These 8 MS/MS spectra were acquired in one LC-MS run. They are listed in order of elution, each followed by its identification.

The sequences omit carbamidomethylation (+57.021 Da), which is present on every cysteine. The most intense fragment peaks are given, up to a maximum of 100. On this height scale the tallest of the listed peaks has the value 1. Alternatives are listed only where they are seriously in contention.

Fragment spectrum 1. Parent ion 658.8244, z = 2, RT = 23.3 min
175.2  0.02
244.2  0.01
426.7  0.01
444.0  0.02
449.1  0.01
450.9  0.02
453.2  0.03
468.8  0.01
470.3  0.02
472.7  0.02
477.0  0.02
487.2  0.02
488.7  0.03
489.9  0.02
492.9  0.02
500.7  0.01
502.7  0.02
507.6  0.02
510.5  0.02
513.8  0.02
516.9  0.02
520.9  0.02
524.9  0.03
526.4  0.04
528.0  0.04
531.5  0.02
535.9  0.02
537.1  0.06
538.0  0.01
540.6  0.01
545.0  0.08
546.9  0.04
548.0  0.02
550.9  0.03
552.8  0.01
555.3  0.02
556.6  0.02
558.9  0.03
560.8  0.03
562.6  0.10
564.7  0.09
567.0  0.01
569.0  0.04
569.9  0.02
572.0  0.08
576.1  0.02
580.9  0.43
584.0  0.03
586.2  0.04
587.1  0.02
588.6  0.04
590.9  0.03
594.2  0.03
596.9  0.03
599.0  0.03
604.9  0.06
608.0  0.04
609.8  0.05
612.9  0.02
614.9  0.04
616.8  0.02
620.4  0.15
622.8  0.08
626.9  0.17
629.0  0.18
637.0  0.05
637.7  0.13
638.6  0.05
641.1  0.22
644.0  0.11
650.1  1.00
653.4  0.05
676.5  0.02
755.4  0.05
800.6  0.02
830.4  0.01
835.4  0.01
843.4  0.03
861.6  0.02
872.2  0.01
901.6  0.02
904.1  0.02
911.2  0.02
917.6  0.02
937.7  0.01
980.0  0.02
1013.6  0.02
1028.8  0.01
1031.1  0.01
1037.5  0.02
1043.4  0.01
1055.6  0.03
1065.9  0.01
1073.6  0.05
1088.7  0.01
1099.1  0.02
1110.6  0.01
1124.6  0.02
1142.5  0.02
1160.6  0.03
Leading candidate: SRSHTGEGSRSR - 90%
PTMs: none | Molecular formula: C49H85N23O20 | Theoretical neutral mass: 1315.6341 Da | Share of listed intensity explained: 24% | Measured neutral mass: 1315.634 Da
Assignments:
  562.6 y5
  1073.6 y10
  755.4 b7
  650.1 p-H2O++

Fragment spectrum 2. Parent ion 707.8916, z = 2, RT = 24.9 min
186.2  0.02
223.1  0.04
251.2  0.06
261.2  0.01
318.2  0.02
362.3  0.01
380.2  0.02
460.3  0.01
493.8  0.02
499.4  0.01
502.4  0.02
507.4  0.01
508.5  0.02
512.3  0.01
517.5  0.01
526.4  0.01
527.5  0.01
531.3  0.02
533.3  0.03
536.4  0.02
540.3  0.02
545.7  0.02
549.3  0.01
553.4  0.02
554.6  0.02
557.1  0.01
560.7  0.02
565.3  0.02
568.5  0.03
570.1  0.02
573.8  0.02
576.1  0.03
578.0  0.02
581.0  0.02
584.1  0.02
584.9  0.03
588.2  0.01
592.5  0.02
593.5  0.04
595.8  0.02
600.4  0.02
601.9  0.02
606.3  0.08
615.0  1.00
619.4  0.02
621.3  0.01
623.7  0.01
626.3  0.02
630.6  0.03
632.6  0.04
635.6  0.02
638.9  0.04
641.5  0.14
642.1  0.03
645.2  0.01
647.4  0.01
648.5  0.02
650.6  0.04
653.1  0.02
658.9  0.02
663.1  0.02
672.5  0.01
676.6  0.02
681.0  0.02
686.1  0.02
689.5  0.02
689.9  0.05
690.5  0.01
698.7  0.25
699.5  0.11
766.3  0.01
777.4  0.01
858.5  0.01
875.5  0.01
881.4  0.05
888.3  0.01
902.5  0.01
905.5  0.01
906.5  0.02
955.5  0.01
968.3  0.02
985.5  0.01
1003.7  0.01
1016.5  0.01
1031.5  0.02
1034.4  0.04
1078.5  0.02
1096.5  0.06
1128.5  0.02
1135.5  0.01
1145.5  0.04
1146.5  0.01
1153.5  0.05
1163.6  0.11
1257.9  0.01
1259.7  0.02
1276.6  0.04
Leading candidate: ADPKKTASRPTSR - 95%
PTMs: none | Molecular formula: C58H103N21O20 | Theoretical neutral mass: 1413.7688 Da | Share of listed intensity explained: 44% | Measured neutral mass: 1413.769 Da
Assignments:
  615.0 y11++
  540.3 b5
  641.5 b6
  1153.5 b11
  1034.4 b10-H2O
  606.3 y11-H2O++ or y11-NH3++
  698.7 p-H2O++

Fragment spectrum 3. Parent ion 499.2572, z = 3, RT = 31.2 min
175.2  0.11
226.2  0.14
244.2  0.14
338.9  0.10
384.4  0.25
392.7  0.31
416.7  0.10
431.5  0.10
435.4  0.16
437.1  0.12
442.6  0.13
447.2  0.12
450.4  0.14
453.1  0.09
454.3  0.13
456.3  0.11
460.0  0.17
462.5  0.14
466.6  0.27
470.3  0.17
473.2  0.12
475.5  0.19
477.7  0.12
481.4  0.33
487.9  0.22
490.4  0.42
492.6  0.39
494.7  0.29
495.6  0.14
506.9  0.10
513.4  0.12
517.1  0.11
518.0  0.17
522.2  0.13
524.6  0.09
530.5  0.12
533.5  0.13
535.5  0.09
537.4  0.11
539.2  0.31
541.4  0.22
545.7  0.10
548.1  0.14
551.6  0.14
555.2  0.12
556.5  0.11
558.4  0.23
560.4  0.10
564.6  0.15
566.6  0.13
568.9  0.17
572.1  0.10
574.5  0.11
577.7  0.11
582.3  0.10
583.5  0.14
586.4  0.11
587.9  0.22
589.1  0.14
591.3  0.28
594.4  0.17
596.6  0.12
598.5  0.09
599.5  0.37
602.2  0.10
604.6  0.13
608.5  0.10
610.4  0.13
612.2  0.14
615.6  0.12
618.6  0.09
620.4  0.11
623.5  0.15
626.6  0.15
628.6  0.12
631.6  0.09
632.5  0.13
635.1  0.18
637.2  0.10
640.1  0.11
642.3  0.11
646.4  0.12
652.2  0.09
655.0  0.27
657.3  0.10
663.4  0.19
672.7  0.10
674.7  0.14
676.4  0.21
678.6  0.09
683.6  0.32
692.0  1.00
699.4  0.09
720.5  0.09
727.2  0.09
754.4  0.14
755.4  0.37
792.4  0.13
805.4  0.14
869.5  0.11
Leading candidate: LGQYNKEEMQKK - 98%
PTMs: none | Molecular formula: C64H106N18O21S | Theoretical neutral mass: 1494.7501 Da | Share of listed intensity explained: 11% | Measured neutral mass: 1494.750 Da
Assignments:
  792.4 y6
  518.0 y8++
  599.5 y9++
  692.0 y11++
  663.4 y5 or y10++

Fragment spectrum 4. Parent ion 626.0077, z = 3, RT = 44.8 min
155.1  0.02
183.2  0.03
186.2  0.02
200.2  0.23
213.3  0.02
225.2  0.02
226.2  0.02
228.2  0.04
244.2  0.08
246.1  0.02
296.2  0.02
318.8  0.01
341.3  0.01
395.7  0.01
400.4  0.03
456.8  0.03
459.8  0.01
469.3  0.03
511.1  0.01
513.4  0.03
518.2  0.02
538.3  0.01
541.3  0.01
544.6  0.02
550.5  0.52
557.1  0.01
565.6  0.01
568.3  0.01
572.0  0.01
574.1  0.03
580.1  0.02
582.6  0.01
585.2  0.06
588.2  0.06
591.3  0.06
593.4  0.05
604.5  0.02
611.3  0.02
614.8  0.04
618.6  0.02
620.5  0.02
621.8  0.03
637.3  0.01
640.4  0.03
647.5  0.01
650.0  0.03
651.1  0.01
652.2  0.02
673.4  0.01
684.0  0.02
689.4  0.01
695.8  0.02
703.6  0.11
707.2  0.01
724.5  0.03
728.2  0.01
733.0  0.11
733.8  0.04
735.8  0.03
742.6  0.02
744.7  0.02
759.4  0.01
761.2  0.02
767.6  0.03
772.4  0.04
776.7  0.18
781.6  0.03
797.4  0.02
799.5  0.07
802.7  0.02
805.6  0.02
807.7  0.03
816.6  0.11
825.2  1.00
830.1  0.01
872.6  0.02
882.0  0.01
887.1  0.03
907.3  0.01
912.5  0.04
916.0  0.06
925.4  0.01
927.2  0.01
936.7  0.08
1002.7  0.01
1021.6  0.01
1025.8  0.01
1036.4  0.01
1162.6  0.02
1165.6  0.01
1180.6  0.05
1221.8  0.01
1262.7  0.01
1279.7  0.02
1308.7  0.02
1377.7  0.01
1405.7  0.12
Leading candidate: NLPSGKNYLRYTPQPK - 99%
PTMs: none | Molecular formula: C85H134N24O24 | Theoretical neutral mass: 1875.0003 Da | Share of listed intensity explained: 51% | Measured neutral mass: 1875.001 Da
Assignments:
  244.2 y2
  640.4 y10++
  733.0 y12++
  776.7 y13++
  518.2 y13+++
  825.2 y14++
  550.5 y14+++
  588.2 y15+++
  228.2 b2
  767.6 y13-H2O++
  200.2 a2

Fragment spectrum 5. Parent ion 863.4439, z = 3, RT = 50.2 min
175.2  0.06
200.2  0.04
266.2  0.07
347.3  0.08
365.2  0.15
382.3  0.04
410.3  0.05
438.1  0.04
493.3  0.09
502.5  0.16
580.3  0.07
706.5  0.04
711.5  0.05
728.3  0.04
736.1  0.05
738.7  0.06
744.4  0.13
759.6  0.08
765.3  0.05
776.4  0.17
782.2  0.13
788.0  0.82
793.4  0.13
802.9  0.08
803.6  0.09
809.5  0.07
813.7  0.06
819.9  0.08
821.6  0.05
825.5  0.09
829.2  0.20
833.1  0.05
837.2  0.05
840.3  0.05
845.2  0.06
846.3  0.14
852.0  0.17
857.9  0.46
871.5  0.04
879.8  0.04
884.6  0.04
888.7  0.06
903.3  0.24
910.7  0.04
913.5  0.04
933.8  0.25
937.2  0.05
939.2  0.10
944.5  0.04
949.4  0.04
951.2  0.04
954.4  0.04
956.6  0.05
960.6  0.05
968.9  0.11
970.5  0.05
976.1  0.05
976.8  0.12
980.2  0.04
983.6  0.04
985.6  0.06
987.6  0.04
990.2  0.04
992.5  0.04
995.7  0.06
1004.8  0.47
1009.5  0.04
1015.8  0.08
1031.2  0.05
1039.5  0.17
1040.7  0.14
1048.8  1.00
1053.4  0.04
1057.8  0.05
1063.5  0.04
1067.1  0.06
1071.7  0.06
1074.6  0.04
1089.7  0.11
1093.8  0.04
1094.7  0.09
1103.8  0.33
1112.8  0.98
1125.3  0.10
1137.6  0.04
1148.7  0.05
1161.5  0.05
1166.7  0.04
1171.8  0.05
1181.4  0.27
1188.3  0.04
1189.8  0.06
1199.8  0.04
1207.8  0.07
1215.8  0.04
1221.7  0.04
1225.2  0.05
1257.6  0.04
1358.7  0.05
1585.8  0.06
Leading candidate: NLHQSGFSLSGTQIDEGIRSASKR - 99%
PTMs: none | Molecular formula: C108H178N36O38 | Theoretical neutral mass: 2587.3103 Da | Share of listed intensity explained: 52% | Measured neutral mass: 2587.310 Da
Assignments:
  175.2 y1
  502.5 y9++
  759.6 y14++
  802.9 y15++
  903.3 y17++
  976.8 y18++
  1004.8 y19++
  1048.8 y20++
  1112.8 y21++
  1181.4 y22++
  788.0 y22+++
  825.5 y23+++
  365.2 b3
  493.3 b4
  580.3 b5
  871.5 b8
  1585.8 b15
  793.4 b15++
  1207.8 b23++
  985.6 y9-H2O
  1039.5 y20-H2O++
  1103.8 y21-H2O++
  347.3 b3-H2O
  200.2 a2

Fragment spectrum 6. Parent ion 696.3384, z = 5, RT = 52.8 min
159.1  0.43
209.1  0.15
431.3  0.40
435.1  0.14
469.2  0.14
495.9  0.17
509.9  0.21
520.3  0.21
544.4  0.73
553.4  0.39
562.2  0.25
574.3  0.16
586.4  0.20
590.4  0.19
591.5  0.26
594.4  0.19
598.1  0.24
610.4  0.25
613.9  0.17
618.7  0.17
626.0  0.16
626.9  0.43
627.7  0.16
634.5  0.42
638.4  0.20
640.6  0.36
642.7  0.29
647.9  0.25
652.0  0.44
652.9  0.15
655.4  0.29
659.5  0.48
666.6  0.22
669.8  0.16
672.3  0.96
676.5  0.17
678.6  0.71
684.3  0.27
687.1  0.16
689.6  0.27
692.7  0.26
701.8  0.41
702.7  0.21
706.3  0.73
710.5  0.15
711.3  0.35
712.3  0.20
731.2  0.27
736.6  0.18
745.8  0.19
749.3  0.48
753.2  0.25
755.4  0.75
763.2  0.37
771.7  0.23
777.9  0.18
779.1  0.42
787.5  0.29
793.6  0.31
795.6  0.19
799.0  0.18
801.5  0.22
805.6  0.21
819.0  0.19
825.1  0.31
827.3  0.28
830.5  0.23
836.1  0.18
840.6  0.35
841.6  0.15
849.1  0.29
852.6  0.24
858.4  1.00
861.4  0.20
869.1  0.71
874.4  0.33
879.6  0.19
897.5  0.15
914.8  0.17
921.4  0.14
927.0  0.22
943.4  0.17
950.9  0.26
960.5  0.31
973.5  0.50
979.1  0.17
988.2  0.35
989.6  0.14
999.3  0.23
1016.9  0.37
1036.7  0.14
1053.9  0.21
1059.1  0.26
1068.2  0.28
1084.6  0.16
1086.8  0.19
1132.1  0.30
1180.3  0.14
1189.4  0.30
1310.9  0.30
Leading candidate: HATRLPSNLDNLSHFSQGGTENQDWQLQQR - 99%
PTMs: none | Molecular formula: C147H225N49O50 | Theoretical neutral mass: 3476.6570 Da | Share of listed intensity explained: 37% | Measured neutral mass: 3476.656 Da
Assignments:
  431.3 y3
  544.4 y4
  672.3 y5
  858.4 y6
  973.5 y7
  209.1 b2
  676.5 b6
  495.9 b9++
  553.4 b10++
  610.4 b11++
  779.1 b14++
  852.6 b15++
  960.5 b17++
  640.6 b17+++
  988.2 b18++
  659.5 b18+++
  678.6 b19+++
  1132.1 b21++
  755.4 b21+++
  1189.4 b22++
  1310.9 b24++
  874.4 b24+++
  562.2 b5-NH3
  1016.9 b19++ or b27+++
  159.1 Imm-W

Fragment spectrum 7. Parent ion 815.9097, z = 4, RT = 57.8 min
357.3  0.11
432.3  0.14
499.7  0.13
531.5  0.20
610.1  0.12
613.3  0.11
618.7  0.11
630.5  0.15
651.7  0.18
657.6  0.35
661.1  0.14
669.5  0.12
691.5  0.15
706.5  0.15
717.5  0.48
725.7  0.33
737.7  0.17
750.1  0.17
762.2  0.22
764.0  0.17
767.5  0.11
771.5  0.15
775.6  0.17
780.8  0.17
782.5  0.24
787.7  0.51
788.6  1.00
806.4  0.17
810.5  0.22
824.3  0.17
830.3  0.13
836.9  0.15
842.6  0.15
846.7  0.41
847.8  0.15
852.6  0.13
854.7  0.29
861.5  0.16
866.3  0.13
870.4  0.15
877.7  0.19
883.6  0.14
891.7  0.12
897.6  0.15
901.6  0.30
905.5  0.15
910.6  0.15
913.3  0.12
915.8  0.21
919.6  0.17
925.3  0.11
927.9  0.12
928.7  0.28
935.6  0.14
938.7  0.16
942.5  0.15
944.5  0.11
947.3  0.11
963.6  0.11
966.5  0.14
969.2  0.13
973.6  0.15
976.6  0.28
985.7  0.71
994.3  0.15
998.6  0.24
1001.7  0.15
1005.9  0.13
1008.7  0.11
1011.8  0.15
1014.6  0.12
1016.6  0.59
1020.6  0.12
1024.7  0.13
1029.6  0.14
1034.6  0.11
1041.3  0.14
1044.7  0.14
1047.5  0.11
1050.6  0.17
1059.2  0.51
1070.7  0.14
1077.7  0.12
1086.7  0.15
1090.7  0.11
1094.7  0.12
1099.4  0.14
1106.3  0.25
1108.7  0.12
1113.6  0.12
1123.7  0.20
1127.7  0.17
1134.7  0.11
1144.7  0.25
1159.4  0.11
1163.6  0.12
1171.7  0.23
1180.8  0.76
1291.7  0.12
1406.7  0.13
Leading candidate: MGHAHSGMGKVKVENQYDFQDIASVVALTK - 99%
PTMs: none | Molecular formula: C142H226N40O44S2 | Theoretical neutral mass: 3259.6118 Da | Share of listed intensity explained: 43% | Measured neutral mass: 3259.610 Da
Assignments:
  432.3 y4
  531.5 y5
  630.5 y6
  717.5 y7
  788.6 y8
  901.6 y9
  1016.6 y10
  1144.7 y11
  1291.7 y12
  1020.6 y18++
  866.3 b9
  661.1 b13++
  725.7 b14++
  782.5 b15++
  846.7 b16++
  927.9 b17++
  985.7 b18++
  657.6 b18+++
  1059.2 b19++
  1180.8 b21++
  787.7 b21+++
  771.5 y8-NH3
  883.6 y9-H2O
  998.6 y10-H2O
  1127.7 y11-NH3
  966.5 a10

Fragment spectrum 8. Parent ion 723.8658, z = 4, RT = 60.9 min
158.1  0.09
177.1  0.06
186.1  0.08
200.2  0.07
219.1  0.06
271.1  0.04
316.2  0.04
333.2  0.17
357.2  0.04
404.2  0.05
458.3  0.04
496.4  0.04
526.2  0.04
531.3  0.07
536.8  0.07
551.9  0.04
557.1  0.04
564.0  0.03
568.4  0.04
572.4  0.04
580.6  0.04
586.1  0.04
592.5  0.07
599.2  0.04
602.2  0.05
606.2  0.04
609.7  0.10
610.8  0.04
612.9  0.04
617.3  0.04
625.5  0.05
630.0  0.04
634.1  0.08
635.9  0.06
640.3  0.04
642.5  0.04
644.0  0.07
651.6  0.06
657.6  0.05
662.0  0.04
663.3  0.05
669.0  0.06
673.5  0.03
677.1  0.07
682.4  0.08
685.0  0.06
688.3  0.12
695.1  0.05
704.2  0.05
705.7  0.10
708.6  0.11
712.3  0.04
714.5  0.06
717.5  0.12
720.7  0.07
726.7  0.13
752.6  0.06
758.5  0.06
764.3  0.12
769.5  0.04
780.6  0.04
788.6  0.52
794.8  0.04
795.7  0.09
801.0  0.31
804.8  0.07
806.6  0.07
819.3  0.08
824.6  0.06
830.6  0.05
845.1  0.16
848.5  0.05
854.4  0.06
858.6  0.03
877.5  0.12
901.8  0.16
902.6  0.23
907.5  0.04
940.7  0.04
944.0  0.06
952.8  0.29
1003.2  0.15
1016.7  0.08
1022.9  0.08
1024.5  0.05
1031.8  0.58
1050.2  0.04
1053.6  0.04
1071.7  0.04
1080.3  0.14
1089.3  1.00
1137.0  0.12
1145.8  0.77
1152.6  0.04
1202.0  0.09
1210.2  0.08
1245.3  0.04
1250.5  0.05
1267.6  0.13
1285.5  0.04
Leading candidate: NAFAAQLDGTTNICETIGRHILTYGR - 99%
PTMs: only the fixed ones | Molecular formula: C124H198N38O40S | Theoretical neutral mass: 2891.4348 Da | Share of listed intensity explained: 51% | Measured neutral mass: 2891.434 Da
Assignments:
  496.4 y4
  708.6 y12++
  788.6 y13++
  845.1 y14++
  952.8 y16++
  1003.2 y17++
  1031.8 y18++
  1089.3 y19++
  726.7 y19+++
  1145.8 y20++
  764.3 y20+++
  186.1 b2
  333.2 b3
  404.2 b4
  1080.3 y19-H2O++
  801.0 y21-H2O+++
  158.1 a2 or y1-NH3
  688.3 y18+++ or a7
  901.8 y15++ or b17-H2O++

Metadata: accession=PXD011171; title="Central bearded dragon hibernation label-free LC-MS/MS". The sample was sourced from Pogona vitticeps. Tissue homogenized in RIPA buffer with protease inhibitors, trypsin digestion, nanoLC C18 60 min gradient, Orbitrap Fusion Lumos positive DDA, HCD with ion-trap MS2, label-free quantification, Mascot search. The proteins underwent trypsin digestion. Acquired on Orbitrap Fusion Lumos. Fragment tolerance: 0.5 m/z.